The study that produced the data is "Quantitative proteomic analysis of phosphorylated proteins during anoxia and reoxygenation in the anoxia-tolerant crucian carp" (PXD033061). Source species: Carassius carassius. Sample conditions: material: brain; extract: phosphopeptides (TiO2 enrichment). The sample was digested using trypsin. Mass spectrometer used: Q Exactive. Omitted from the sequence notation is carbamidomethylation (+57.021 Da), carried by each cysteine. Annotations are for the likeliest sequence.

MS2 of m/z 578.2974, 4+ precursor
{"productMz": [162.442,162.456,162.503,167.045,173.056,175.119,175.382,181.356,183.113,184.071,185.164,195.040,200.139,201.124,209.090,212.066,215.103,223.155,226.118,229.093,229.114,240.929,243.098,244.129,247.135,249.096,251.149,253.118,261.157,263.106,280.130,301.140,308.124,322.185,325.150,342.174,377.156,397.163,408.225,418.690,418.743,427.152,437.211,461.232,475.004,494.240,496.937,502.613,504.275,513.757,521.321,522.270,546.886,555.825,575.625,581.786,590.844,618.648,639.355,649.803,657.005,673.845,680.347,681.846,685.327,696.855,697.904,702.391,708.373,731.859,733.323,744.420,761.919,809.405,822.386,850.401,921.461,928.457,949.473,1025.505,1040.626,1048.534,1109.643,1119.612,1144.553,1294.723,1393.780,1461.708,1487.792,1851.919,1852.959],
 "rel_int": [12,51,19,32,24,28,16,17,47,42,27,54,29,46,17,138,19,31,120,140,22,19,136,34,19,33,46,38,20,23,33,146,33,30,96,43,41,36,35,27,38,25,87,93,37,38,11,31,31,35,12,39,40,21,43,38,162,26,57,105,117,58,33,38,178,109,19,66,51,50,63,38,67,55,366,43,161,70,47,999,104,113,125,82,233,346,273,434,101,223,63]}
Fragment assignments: y2 +NK = 261.16 | y3 +F = 408.23 | y4 +N = 522.27 | y5 +Y = 685.33 | y6 +H = 822.39 | y7 +V = 921.46 | y7++ = 461.23 | y9 +VV = 1119.61 | y11++ +QD = 681.85 | y16+++ = 657.01 | b2 +NN = 229.09 | b3 +L = 342.17 | b17++ = 1025.51 | y2-NH3 = 244.13 | y15-H2O = 1851.92 | b2-NH3 = 212.07 | b3-NH3 = 325.15 | b6-H2O = 680.35 | int(VEQH) = 494.24
Peptide candidates:
#1 NNLVEQHIQDVVVHYNFNK	0.99
Calculated monoisotopic mass: 2309.1553 Da; Share of listed intensity explained: 38%; Bonds covered: 10 of 18; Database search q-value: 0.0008; Precursor neutral mass: 2309.160 Da; Residues the ladder does not order: V4-I8, Q9-D10, N18-K19